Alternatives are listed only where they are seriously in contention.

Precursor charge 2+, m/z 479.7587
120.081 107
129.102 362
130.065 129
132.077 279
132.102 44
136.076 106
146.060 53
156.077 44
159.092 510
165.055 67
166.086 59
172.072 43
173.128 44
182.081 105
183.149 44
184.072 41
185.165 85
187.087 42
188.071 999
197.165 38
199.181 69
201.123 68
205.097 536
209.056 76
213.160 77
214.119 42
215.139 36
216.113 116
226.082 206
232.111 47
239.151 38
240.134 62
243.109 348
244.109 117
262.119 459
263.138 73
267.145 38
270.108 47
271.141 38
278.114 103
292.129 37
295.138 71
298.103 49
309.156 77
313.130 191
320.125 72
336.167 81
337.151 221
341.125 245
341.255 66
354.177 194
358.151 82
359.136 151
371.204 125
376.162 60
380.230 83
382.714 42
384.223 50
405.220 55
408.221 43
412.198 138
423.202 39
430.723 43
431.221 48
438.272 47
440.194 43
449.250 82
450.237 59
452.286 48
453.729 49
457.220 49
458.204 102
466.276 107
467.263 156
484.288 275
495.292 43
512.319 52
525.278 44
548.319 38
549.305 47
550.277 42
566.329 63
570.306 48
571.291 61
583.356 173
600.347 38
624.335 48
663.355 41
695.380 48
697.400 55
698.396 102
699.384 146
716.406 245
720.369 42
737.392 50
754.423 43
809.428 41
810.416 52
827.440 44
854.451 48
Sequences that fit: {"NQKIVNGW": "99%"}
Chemical formula: C43H67N13O12 | Matched intensity: 42% | Bonds covered: 6 of 7 | Protein: Glycogen phosphorylase, brain form (PYGB, P11216) | Location: 168-175 | Protein's organism: Homo sapiens | Order not shown by the fragments: N1-Q2
Matched peaks:
- 205.097: y1
- 159.092: imm W
- 262.119: y2
- 243.109: b2
- 484.288: b4
- 716.406: y6
- 226.082: b2-NH3
- 354.177: b3-NH3
- 583.356: b5
- 467.263: b4-NH3
- 359.136: y3-NH3
- 699.384: y6-NH3
- 371.204: b3
- 244.109: y2-H2O
- 466.276: b4-H2O
- 458.204: y4-NH3
- 358.151: y3-H2O
- 341.255: int. KIV
- 566.329: b5-NH3
- 571.291: y5-NH3
- 376.162: y3
- 697.400: b6
- 384.223: int. IVNG
- 737.392: b7-NH3
- 457.220: y4-H2O
- 827.440: y7-NH3
- 754.423: b7
- 187.087: y1-H2O
- 271.141: int. VNG

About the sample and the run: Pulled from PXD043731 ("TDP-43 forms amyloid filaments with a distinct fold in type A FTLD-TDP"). Sampled organism(s): Homo sapiens. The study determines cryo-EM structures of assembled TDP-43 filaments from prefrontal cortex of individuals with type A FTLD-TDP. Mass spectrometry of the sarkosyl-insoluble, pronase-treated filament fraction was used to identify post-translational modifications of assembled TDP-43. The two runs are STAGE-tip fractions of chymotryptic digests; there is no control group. Digest: chymotrypsin. Setup: Orbitrap Eclipse, HCD.